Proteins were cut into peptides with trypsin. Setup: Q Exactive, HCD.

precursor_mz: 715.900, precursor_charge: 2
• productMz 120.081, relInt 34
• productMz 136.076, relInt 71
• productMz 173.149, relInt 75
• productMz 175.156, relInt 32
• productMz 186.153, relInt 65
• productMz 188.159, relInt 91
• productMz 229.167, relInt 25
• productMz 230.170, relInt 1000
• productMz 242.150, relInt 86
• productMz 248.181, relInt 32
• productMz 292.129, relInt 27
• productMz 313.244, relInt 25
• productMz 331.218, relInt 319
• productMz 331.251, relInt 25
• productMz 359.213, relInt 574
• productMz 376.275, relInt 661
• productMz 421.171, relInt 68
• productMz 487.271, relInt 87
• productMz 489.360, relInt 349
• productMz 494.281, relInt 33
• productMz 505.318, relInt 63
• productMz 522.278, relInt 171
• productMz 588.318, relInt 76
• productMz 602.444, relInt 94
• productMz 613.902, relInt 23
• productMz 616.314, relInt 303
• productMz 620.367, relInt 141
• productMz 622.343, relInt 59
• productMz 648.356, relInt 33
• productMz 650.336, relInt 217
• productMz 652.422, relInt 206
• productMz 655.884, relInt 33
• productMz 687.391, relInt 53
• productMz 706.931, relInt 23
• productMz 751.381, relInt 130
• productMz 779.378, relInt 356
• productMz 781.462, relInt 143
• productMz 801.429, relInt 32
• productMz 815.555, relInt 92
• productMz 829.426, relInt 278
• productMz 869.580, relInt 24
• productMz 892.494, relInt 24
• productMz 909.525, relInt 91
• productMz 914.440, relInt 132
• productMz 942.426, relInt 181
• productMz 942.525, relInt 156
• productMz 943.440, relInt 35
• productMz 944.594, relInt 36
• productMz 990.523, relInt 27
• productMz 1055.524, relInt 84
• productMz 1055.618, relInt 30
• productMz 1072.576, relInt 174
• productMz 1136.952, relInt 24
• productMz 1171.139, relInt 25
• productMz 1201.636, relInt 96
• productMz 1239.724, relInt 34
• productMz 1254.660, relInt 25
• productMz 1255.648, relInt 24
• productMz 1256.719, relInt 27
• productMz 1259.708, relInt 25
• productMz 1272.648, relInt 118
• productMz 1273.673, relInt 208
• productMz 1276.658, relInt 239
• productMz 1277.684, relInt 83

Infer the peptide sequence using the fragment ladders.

Precursor m/z = 715.900, charge = 2+, neutral mass = 1429.785 Da.

We read the y series from the C-terminus, starting from water plus a proton (19.018):
y1 376.275: +357.257 = K(+229.16)
y2 489.360: +113.085 = L/I
y3 652.422: +163.062 = Y
y4 781.462: +129.040 = E
y5 909.525: +128.063 = Q
Taking the last y ion from MH+ leaves 521.27 = possibly E + Y, after taking off the terminal +229.16

b series, reading in from the N-terminus, initial value a proton (1.007):
b1 359.213: +358.206 = E with the terminal +229.16
b2 522.278: +163.065 = Y
b3 650.336: +128.058 = Q
b4 779.378: +129.042 = E
b6 1055.524: +276.146 = possibly L/I + Y
The whole peptide (MH+ - H2O) lies 357.26 above the last b ion, matching K(+229.16)

matched_peptide = (+229.16)-EYQEYLK(+229.16); calculated_mass = 1429.786 Da. Telling L from I takes more than these masses.

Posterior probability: 0.99
Matched peaks:
- 136.076: Imm-Y
- 230.170: tag ion
- 292.129: int. YQ
- 331.218: a1
- 359.213: b1
- 376.275: y1
- 421.171: int. YQE
- 489.360: y2
- 494.281: a2
- 522.278: b2
- 622.343: a3
- 650.336: b3
- 652.422: y3
- 751.381: a4
- 779.378: b4
- 781.462: y4
- 892.494: y5-NH3
- 909.525: y5
- 1055.524: b6